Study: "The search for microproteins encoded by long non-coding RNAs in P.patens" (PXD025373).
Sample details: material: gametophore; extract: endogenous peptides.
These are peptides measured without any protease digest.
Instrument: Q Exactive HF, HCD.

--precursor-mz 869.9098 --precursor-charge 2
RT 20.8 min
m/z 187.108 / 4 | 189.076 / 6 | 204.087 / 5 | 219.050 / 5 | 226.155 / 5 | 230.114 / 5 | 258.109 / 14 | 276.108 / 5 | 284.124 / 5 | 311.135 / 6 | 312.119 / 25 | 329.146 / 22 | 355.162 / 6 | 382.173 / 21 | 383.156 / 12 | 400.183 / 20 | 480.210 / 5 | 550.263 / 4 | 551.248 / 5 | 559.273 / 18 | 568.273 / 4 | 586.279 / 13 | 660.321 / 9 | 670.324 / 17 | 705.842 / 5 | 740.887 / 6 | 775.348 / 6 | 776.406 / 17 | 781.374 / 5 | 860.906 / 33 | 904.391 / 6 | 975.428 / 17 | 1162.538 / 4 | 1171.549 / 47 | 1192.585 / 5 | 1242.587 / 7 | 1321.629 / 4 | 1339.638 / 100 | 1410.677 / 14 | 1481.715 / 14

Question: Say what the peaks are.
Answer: y(13) = 1339.638, y(11) = 1171.549, parent-H2O++ = 860.906, b(3)-NH3 = 312.119, b(3) = 329.146, b(4)-H2O = 382.173, b(4) = 400.183, y(5) = 559.273, y(13)++ = 670.324, y(9) = 975.428, y(15) = 1481.715, b(2) = 258.109, y(14) = 1410.677, y(11)++ = 586.279, b(4)-NH3 = 383.156, y(6) = 660.321, y(12) = 1242.587, y(8) = 904.391, b(3)-H2O = 311.135, y(7) = 775.348, a(2) = 230.114, b(5)-NH3 = 480.210, b(6)-NH3 = 551.248, PK internal = 226.155, y(14)++ = 705.842, b(6) = 568.273, b(12)-H2O = 1162.538, b(6)-H2O = 550.263, y(13)-H2O = 1321.629

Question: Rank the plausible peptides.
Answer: QEAAPAPVAEDTPKGEE
Confidence in the match: very strong, 99%

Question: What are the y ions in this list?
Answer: y5, y6, y7, y8, y9, y11, y12, y13, y14 and y15.

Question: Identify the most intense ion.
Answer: You are looking at y(13) at m/z 1339.638, which corresponds to the last 13 residues (PAPVAEDTPKGEE), charge 1+.

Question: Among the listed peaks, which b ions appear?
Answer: b2, b3, b4 and b6.

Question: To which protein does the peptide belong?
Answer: Uncharacterized protein (LOC112274277, A0A2K1IR35), residues 2858 to 2874.